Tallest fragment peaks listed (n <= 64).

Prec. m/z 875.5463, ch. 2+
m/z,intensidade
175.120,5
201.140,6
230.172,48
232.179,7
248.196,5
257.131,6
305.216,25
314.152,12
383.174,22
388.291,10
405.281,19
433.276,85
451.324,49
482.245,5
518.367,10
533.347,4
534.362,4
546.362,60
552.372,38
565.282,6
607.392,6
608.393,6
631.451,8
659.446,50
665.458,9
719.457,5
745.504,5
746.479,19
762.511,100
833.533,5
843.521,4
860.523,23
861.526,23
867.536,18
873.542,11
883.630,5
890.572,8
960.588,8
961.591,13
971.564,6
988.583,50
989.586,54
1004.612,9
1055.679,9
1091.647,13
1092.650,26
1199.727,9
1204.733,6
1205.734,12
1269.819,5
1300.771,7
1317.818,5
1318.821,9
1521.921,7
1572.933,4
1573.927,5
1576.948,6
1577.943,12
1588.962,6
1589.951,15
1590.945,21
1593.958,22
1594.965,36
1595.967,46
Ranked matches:
#1 (tmtpro)-QLLSNQPLTK(tmtpro) | high
Elemental formula: C66[13C]14H138N16[15N]4O22
Calculated monoisotopic mass: 1749.0646 Da
Mass error: +7.7 ppm
Matched intensity: 60%
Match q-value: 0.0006
Protein match: DENN domain-containing protein 5B (Dennd5b, A2RSQ0)
Observed mass: 1749.078 Da
Stretches of unproven order: none
Peak labels: 451.324 [y1] | 552.372 [y2] | 665.458 [y3] | 762.511 [y4] | 890.572 [y5] | 1004.612 [y6] | 1091.647 [y7] | 1204.733 [y8] | 1317.818 [y9] | 433.276 [b1] | 546.362 [b2] | 659.446 [b3] | 746.479 [b4] | 860.523 [b5] | 988.583 [b6] | 534.362 [y2-H2O] | 873.542 [y5-NH3] | 971.564 [b6-NH3] | 405.281 [a1] | 518.367 [a2] | 631.451 [a3] | 960.588 [a6] | 305.216 [tag ion] | 861.526 [b5 M+1] | 989.586 [b6 M+1]

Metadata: Organism: Mus musculus. Sample details: run type: fraction series; material: neocortex; fraction: basic pH fraction 20. The peptides come from proteins digested with trypsin. The peptide ions were fragmented by HCD; the mass spectrometer was Orbitrap Exploris 480.